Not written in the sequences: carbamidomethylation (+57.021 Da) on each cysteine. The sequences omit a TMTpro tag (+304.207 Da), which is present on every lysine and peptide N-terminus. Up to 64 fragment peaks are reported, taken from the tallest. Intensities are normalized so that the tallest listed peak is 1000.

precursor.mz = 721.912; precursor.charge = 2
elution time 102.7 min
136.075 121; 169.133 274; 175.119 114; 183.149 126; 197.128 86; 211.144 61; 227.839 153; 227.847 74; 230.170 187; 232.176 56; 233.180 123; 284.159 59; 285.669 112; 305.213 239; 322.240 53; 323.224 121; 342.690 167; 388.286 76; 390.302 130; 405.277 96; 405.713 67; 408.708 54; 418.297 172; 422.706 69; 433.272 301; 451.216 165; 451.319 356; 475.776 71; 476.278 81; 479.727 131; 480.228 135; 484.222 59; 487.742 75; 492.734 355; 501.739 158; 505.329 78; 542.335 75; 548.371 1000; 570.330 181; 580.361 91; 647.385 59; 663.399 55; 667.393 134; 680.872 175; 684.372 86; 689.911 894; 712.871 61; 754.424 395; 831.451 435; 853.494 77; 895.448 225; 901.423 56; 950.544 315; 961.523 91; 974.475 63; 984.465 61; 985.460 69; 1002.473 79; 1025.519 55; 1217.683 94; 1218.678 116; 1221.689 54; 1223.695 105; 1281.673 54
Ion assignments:
- 548.371: y2
- 689.911: precursor-CH4SO++
- 831.451: b5-CH4SO
- 451.319: y1
- 305.213: tag ion
- 895.448: b5
- 418.297: b1
- 390.302: a1
- 961.523: y6-CH4SO
- 505.329: b2
- 1025.519: y6
- 663.399: y3
Likeliest peptide: ISM[Oxidation]QDPK
ID confidence: 99%
Mods: oxidation on M3
Molecular formula: C50[13C]14H109N11[15N]4O19S
Calculated monoisotopic mass: 1441.8096 Da
Cleavages seen: 5 of 6
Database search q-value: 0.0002
Source protein: Aprataxin (APTX, Q7Z2E3)
Residues the ladder does not order: M3-Q4

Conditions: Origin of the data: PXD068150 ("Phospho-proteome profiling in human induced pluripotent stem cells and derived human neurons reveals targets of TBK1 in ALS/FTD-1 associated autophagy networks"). Source organism: Homo sapiens. Recorded for this sample: method: TMTpro 18-plex, Orbitrap HCD MS2. Protease: trypsin. The spectra were recorded with HCD fragmentation.